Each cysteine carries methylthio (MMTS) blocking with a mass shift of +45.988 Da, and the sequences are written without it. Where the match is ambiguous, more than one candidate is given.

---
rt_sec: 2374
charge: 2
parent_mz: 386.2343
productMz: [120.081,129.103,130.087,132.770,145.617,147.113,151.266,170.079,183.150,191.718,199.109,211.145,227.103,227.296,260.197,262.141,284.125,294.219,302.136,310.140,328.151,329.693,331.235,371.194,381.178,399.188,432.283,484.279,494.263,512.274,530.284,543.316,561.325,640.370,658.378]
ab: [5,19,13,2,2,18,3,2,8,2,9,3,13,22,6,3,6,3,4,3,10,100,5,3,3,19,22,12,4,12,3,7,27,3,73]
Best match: LPETALK, probability 0.99
Error: +0.3 ppm
Intensity explained: 88%
Backbone bonds with an ion: 6 of 6
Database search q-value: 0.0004
Measured neutral mass: 770.454 Da
Fragment ions: 129.103 y1-H2O, 130.087 y1-NH3, 147.113 y1, 183.150 a2, 199.109 int(PE-CO), 211.145 b2, 227.103 int(PE), 260.197 y2, 284.125 int(ETA-H2O), 302.136 int(ETA), 310.140 int(PET-H2O), 328.151 int(PET), 329.693 y6++, 331.235 y3, 399.188 int(PETA), 432.283 y4, 484.279 a5, 494.263 b5-H2O, 512.274 b5, 543.316 y5-H2O, 561.325 y5, 640.370 y6-H2O, 658.378 y6

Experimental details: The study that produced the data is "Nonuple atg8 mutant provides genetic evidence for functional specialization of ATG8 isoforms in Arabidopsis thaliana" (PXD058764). Sample organism: Arabidopsis thaliana. Peptides were produced with trypsin as the protease. Instrument and fragmentation method: Orbitrap Exploris 480, HCD.